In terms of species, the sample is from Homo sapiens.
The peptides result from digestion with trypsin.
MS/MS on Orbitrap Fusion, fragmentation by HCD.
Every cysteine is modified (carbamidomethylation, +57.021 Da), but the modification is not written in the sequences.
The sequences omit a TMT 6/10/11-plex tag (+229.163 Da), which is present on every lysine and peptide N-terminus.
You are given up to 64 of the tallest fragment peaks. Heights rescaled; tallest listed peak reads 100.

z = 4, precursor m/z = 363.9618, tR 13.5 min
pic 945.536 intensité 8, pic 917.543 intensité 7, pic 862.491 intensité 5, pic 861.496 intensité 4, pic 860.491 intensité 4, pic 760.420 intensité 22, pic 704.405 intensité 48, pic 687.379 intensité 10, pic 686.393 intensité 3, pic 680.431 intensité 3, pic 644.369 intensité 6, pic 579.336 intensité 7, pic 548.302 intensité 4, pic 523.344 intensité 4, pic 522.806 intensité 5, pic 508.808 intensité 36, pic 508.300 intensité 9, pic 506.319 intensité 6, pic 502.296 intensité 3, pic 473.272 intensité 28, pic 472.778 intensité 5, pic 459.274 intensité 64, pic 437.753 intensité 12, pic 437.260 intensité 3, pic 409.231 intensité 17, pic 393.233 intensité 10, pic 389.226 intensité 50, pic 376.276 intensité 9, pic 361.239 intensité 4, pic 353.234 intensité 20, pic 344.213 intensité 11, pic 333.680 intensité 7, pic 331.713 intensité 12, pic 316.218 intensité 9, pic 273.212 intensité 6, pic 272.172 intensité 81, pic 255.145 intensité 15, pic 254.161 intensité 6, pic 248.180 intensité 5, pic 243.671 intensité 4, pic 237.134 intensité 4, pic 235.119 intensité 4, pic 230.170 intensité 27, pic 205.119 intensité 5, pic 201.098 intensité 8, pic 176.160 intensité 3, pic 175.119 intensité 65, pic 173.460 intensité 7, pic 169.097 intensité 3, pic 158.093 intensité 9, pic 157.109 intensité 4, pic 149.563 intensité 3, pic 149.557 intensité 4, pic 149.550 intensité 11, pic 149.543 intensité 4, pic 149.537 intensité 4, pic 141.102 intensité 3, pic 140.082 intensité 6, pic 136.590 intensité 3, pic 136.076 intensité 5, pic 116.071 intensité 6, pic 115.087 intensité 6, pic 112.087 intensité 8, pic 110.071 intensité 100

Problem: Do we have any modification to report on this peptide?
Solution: No, nothing to report.

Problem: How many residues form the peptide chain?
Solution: Number of residues: 10.

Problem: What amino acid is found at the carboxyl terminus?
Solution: R, arginine.

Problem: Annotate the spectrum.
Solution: 175.119 -> y1, 272.172 -> y2, 136.590 -> y2++, 409.231 -> y3, 205.119 -> y3++, 508.300 -> y4, 579.336 -> y5, 393.233 -> b1, 506.319 -> b2, 331.713 -> b3++, 389.226 -> b4++, 437.753 -> b5++, 945.536 -> b6, 473.272 -> b6++, 522.806 -> b7++, 157.109 -> y1-H2O, 158.093 -> y1-NH3, 254.161 -> y2-H2O, 255.145 -> y2-NH3, 760.420 -> b4-NH3, 917.543 -> a6, 141.102 -> int PA-CO, 169.097 -> int PA, 235.119 -> int HP, 237.134 -> int VH, 110.071 -> imm H, 112.087 -> imm R-NH3, 136.076 -> imm Y, 230.170 -> whole tag

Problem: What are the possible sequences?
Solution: YLRDPAVHPR, secure

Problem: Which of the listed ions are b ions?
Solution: b1, b2, b3, b4, b5, b6 and b7.

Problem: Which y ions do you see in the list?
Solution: y1, y2, y3, y4 and y5.

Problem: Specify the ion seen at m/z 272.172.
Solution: m/z 272.172: y2, the last 2 residues (PR), charge 1+.